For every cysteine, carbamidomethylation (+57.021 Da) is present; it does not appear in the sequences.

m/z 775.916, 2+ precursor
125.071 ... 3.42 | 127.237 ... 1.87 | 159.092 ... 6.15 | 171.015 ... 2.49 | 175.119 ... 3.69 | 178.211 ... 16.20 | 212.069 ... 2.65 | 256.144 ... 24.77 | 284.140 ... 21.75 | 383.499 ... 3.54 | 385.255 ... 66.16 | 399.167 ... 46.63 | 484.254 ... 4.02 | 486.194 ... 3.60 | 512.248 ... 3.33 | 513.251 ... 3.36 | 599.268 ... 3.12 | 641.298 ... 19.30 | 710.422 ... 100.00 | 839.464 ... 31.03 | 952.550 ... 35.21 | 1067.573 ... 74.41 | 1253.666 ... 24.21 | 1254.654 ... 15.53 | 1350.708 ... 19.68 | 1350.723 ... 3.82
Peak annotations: y1 +R (175.119) | y3 +PL (385.255) | y6 +PLD (710.422) | y7 +E (839.464) | y8 +L (952.550) | y9 +D (1067.573) | y10 +W (1253.666) | y11 +P (1350.708) | b4 (484.254) | PW-CO internal (256.144) | PW internal (284.140) | PWD internal (399.167) | PWDL internal (512.248) | PWDLE internal (641.298) | imm. W (159.092)
Interpretation: LSPWDLEPLDPLR
ID confidence: confident, 99%
Mods: none
Molecular formula: C72H111N17O21
Explained intensity: 89%
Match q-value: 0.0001
Organism: Trichoplusia ni
Observed mass: 1549.817 Da
Order not fixed by the main ion series: L1-S2, P8-D10, P11-L12

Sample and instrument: The study's record names Spodoptera frugiperda and Trichoplusia ni. enzyme=trypsin. Multiply charged fragments may be listed at their singly charged m/z, since the data were charge-deconvoluted.